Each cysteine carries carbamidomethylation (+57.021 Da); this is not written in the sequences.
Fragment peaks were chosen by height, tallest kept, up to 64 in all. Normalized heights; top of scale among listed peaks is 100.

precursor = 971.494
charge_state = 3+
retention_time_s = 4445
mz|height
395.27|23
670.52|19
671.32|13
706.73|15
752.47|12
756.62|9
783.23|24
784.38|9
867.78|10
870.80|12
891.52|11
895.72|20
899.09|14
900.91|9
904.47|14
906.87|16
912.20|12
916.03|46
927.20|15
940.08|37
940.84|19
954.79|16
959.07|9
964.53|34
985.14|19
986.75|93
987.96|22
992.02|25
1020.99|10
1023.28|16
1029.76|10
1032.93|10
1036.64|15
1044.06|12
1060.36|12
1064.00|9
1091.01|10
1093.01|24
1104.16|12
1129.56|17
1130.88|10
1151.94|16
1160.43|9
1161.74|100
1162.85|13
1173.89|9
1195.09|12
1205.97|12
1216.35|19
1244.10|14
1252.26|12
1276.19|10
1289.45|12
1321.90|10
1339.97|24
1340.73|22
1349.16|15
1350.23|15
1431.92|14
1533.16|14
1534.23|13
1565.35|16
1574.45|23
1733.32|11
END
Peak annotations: 395.27 y3, 670.52 y11^2, 706.73 y6, 783.23 y13^2, 986.75 b9, 1020.99 y18^2, 1321.90 y11-H2O, 1339.97 y11
Top candidate: MYSPIPPSLPPPAPQPPLYYPVDGYR, probability 0.90
Mods: none; Share of listed intensity explained: 19%; Species: Homo sapiens; Stretches of unproven order: M1-S8, P10-A13, P14-Q15, P16-Y20, P21-D23, G24-R26

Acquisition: The sample material stems from Homo sapiens. Conditions of this sample: extract: FLAG immunoprecipitate. Proteolysis: trypsin. MS/MS acquired on LTQ Orbitrap XL. Fragment m/z values are accurate only to about 0.5.